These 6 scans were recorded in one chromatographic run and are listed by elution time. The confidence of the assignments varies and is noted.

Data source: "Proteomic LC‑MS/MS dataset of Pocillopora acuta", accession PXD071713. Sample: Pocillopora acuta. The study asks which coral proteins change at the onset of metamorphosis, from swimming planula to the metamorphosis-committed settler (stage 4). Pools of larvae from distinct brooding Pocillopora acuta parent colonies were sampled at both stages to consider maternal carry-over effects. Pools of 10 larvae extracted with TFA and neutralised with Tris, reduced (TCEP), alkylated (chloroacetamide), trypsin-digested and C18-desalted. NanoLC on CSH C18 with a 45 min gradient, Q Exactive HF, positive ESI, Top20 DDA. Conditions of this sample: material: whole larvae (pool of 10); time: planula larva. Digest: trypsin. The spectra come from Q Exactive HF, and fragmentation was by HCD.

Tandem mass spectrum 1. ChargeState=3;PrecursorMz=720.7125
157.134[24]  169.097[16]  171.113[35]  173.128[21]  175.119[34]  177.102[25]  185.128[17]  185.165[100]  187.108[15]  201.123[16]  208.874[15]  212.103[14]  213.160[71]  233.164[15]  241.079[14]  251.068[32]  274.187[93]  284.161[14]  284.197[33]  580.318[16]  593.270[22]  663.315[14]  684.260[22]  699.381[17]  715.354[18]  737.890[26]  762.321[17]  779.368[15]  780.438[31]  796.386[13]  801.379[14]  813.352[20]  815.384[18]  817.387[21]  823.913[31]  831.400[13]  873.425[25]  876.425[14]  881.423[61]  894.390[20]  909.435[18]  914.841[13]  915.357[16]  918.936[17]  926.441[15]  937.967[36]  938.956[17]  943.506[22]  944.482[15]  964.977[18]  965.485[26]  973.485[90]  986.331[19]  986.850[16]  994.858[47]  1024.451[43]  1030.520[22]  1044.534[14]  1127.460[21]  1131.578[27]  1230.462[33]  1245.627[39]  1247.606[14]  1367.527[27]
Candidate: VLALDGDTKNSTYSLNYRK picked at isotope +2
Probability correct: 99%
Elemental formula: C94H152N26O32 | Calculated mass: 2157.1066 Da | Share of listed intensity explained: 38%
Identified fragments: 185.17 [a(2)]; 213.16 [b(2)]; 284.20 [b(3)]; 580.32 [y(4)]; 737.89 [y(12)²⁺]; 780.44 [y(6)]; 823.91 [y(14)²⁺]; 881.42 [y(15)²⁺]; 937.97 [y(16)²⁺]; 943.51 [y(7)]; 964.98 [y(17)-NH3²⁺]; 965.49 [y(17)-NH3²⁺+i]; 973.49 [y(17)²⁺]; 1044.53 [y(8)]; 1131.58 [y(9)]; 1245.63 [y(10)]

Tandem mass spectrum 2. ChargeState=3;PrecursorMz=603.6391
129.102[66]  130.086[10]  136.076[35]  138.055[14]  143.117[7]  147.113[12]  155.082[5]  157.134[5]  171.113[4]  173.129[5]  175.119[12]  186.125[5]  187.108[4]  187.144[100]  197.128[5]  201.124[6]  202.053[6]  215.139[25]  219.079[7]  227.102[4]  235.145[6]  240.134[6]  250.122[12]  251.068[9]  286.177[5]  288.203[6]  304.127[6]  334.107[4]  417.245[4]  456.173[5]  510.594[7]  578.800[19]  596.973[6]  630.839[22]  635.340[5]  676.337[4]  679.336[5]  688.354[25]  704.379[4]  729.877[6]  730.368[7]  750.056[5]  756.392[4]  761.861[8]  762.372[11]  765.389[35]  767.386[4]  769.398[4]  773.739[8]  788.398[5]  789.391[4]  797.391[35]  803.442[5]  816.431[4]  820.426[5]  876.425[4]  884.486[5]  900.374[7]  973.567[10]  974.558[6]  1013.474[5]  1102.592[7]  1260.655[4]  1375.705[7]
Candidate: TIAM[+15.9949]DGTEGLVRGQICK picked at isotope +1
Probability correct: 90%
Identified fragments: 129.10 [y(1)-H2O]; 130.09 [y(1)-NH3]; 143.12 [int GL-CO]; 147.11 [y(1)]; 171.11 [int GL]; 187.14 [a(2)]; 197.13 [b(2)-H2O]; 215.14 [b(2)]; 219.08 [int AM[+15.9949]]; 250.12 [y(2)]; 286.18 [b(3)]; 334.11 [int AM[+15.9949]D]; 630.84 [y(12)²⁺]; 679.34 [y(13)-H2O²⁺]; 688.35 [y(13)²⁺]; 704.38 [y(6)]; 729.88 [y(14)-CH4SO²⁺]; 761.86 [y(14)²⁺]; 765.39 [y(15)-CH4SO²⁺]; 788.40 [y(15)-H2O²⁺]; 797.39 [y(15)²⁺]; 803.44 [y(7)]; 973.57 [y(9)]; 1102.59 [y(10)]; 1260.66 [y(12)]; 1375.71 [y(13)]

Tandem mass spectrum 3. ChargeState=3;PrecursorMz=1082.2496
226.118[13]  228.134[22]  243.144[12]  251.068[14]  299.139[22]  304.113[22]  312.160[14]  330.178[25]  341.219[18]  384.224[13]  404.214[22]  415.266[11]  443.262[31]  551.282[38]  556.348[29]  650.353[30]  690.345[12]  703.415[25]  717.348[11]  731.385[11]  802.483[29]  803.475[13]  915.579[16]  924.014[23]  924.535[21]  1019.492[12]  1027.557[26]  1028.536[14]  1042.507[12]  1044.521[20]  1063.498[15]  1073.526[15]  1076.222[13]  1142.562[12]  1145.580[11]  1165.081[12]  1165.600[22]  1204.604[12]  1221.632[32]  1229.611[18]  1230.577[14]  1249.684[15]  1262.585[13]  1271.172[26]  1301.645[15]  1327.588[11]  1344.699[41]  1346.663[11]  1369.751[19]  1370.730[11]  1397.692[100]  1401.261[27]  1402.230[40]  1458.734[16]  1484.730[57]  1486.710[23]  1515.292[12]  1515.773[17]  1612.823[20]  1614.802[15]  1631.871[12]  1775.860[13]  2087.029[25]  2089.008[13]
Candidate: SKNILFVINKPDVYKSPASDTYIVFGEAK picked at isotope +1
Probability correct: 99%
Elemental formula: C151H235N35O44 | Calculated mass: 3242.7227 Da | Share of listed intensity explained: 61%
Identified fragments: 228.13 [int NI]; 243.14 [int KN]; 304.11 [int SDT]; 330.18 [b(3)]; 341.22 [int NIL]; 384.22 [int KSPA]; 404.21 [y(4)]; 415.27 [a(4)]; 443.26 [b(4)]; 551.28 [y(5)]; 556.35 [b(5)]; 650.35 [y(6)]; 690.35 [y(13)-H2O²⁺]; 703.42 [b(6)]; 802.48 [b(7)]; 915.58 [b(8)]; 924.01 [b(16)²⁺]; 1027.56 [y(9)]; 1076.22 [parent-NH3³⁺]; 1142.56 [y(10)]; 1165.08 [y(21)²⁺]; 1221.63 [y(22)²⁺]; 1229.61 [y(11)]; 1271.17 [y(23)²⁺]; 1344.70 [y(24)²⁺]; 1397.69 [y(13)]; 1401.26 [y(25)²⁺]; 1484.73 [y(14)]; 1612.82 [y(15)]; 1775.86 [y(16)]; 2087.03 [y(19)]

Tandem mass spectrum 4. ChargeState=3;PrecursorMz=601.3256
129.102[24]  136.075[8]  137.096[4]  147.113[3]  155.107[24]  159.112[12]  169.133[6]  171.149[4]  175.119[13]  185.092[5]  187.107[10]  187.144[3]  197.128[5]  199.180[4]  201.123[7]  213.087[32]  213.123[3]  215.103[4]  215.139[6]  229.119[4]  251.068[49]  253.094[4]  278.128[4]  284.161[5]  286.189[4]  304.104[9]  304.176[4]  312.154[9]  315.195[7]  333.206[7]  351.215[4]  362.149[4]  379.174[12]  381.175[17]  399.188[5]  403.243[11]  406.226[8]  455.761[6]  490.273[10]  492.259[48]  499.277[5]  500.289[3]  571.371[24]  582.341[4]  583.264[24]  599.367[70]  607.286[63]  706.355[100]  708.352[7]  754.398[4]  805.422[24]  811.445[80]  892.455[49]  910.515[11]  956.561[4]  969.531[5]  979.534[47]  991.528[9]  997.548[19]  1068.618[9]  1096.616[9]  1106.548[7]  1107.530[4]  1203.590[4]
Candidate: FRVPVPDVSVVDLTCR
Probability correct: 90%
Identified fragments: 159.11 [int VS-CO]; 169.13 [int VP-CO]; 175.12 [y(1)]; 185.09 [int PD-CO]; 187.11 [int VS]; 187.14 [int LT-CO]; 197.13 [int VP]; 201.12 [int DL-CO]; 213.09 [int PD]; 215.10 [int DV]; 215.14 [int LT]; 229.12 [int DL]; 278.13 [y(2)]; 304.18 [b(2)]; 312.15 [int VPD]; 362.15 [y(3)-NH3]; 379.17 [y(3)]; 399.19 [int PDVS]; 403.24 [b(3)]; 406.23 [b(7)²⁺]; 455.76 [b(8)²⁺]; 490.27 [b(9)-H2O²⁺]; 492.26 [y(4)]; 499.28 [b(9)²⁺]; 571.37 [a(5)]; 582.34 [b(5)-NH3]; 599.37 [b(5)]; 607.29 [y(5)]; 706.36 [y(6)]; 805.42 [y(7)]; 811.45 [b(7)]; 892.46 [y(8)]; 910.52 [b(8)]; 979.53 [b(9)-H2O]; 991.53 [y(9)]; 997.55 [b(9)]; 1068.62 [a(10)]; 1096.62 [b(10)]; 1106.55 [y(10)]

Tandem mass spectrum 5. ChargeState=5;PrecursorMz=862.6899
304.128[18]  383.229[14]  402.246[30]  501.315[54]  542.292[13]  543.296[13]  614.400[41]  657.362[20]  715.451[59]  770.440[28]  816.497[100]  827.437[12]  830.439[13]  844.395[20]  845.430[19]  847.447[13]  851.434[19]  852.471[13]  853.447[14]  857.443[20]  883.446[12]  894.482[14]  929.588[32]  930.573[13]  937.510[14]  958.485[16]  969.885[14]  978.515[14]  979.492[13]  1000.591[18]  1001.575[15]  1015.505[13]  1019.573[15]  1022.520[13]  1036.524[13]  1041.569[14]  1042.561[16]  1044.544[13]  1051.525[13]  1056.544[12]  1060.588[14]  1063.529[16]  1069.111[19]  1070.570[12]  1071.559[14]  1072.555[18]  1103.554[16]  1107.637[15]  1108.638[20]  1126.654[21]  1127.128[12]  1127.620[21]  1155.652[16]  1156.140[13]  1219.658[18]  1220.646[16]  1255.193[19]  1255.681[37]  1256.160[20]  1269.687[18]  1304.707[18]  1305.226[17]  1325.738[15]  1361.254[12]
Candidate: ISSIQQIVPALELANAHRKPLVIVAEDVDGEALTTLVLNR picked at isotope +3
Probability correct: 55%
Runners-up: ISSIQQIVPALELAN[Deamidated]AHRKPLVIVAEDVDGEALTTLVLNR picked at isotope +2 (prob. 5%)
Identified fragments under the best match: 383.23 [b(4)-H2O]; 402.25 [y(3)]; 501.32 [y(4)]; 614.40 [y(5)]; 657.36 [b(6)]; 715.45 [y(6)]; 770.44 [b(7)]; 816.50 [y(7)]; 852.47 [b(8)-NH3]; 929.59 [y(8)]; 1019.57 [b(10)-H2O]

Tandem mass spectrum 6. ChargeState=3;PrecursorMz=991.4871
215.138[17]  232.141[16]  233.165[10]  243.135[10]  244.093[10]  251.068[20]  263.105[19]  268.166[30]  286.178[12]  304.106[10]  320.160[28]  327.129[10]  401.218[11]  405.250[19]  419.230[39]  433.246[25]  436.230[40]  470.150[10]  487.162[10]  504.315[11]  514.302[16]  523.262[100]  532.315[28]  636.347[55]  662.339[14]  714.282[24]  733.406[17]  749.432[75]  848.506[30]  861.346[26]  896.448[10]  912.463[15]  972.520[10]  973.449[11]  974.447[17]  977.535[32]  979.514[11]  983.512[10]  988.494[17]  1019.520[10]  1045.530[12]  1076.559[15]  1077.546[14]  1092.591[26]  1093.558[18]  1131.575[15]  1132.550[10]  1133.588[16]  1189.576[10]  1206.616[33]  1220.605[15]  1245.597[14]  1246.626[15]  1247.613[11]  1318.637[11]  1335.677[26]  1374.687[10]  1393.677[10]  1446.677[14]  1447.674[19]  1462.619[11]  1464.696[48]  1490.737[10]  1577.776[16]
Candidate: ITAFVPNDGCLNFIEENDEVLISGFGR picked at isotope +3
Probability correct: 90%
Identified fragments: 215.14 [b(2)]; 232.14 [y(2)]; 243.14 [int IE]; 244.09 [int EN]; 268.17 [b(3)-H2O]; 286.18 [b(3)]; 320.16 [int TAF]; 327.13 [int PND]; 405.25 [a(4)]; 419.23 [int TAFV]; 433.25 [b(4)]; 436.23 [y(4)]; 487.16 [int PNDGC]; 504.32 [a(5)]; 514.30 [b(5)-H2O]; 523.26 [y(5)]; 532.32 [b(5)]; 636.35 [y(6)]; 749.43 [y(7)]; 848.51 [y(8)]; 977.54 [y(9)]; 1189.58 [y(11)-NH3]; 1206.62 [y(11)]; 1245.60 [b(12)]; 1318.64 [y(12)-NH3]; 1335.68 [y(12)]; 1446.68 [y(13)-H2O]; 1447.67 [y(13)-NH3]; 1464.70 [y(13)]; 1577.78 [y(14)]